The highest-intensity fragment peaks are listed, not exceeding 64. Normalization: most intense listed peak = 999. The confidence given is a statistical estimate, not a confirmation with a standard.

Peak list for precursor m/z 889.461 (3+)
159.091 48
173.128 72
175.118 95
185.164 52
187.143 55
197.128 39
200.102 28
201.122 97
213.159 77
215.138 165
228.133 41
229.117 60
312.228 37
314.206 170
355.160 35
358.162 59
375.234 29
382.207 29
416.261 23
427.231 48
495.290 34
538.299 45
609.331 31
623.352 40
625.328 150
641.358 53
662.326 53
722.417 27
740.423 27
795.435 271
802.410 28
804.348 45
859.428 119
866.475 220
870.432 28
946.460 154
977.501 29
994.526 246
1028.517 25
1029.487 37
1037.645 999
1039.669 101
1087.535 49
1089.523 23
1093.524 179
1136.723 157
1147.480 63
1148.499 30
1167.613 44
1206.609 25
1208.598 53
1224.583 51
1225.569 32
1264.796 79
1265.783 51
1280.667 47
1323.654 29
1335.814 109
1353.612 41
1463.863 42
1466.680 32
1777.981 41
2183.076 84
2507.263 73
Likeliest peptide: TLVLPGSQTAFDLDDVQAGLSYTVR
Match confidence: good, 90%
Could also be: -
Modified residues: none; Molecular formula: C118H188N30O40; Backbone bonds with an ion: 10 of 24; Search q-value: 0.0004; Neutral mass: 2665.361 Da; Residues the ladder does not order: T1-L2, L4-L13, D14-V16, G19-L20, T23-V24
Explained peaks: [(795.44, "y7+"), (994.53, "y9+"), (866.48, "y8+"), (314.21, "b3+"), (215.14, "b2+"), (625.33, "y5+"), (175.12, "y1+"), (187.14, "a2+"), (662.33, "y12++"), (538.30, "y4+"), (197.13, "b2-H2O+"), (977.50, "y9-NH3+"), (1323.65, "y12+"), (375.23, "y3+")]

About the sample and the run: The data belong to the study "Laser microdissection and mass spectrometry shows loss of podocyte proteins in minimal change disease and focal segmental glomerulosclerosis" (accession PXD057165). Sample: Homo sapiens. The enzyme used for digestion was trypsin. These spectra were measured on Q Exactive.